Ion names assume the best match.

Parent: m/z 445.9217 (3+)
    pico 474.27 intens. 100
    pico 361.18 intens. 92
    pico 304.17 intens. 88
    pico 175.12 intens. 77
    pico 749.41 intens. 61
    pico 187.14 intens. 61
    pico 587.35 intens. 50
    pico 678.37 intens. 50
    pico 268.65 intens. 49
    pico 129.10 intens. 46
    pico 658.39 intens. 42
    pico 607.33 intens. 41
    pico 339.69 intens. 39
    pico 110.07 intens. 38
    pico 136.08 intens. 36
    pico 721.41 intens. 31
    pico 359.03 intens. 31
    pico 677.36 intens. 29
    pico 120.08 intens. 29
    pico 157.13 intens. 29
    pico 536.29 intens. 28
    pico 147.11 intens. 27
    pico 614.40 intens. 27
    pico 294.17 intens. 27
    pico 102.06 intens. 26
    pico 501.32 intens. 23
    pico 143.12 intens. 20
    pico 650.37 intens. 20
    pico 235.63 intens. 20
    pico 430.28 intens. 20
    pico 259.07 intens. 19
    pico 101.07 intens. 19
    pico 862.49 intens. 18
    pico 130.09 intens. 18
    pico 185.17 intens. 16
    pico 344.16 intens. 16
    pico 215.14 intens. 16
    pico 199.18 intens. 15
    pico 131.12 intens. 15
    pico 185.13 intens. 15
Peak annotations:
175.12 → y1
361.18 → y3
474.27 → y4
587.35 → y5
658.39 → y6
294.17 → b2
536.29 → b4
268.65 → b4²⁺
607.33 → b5
304.17 → b5²⁺
678.37 → b6
339.69 → b6²⁺
749.41 → b7
862.49 → b8
344.16 → y3-NH3
650.37 → a6
721.41 → a7
157.13 → int. AL-CO
185.13 → int. AL
102.06 → Imm-E
110.07 → Imm-H
First choice: RHLEAAALLGER [confident]
PTMs: none | Formula: C57H98N20O17 | Monoisotopic mass: 1334.7419 Da | Intensity explained: 66% | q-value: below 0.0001 | Taxon: Mus musculus | Observed mass: 1334.743 Da | Order not fixed by the main ion series: R1-H2, L3-E4, G10-E11

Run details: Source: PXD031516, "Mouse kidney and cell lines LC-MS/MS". Sample: Mus musculus. Digestion: trypsin. Fragmentation method: HCD.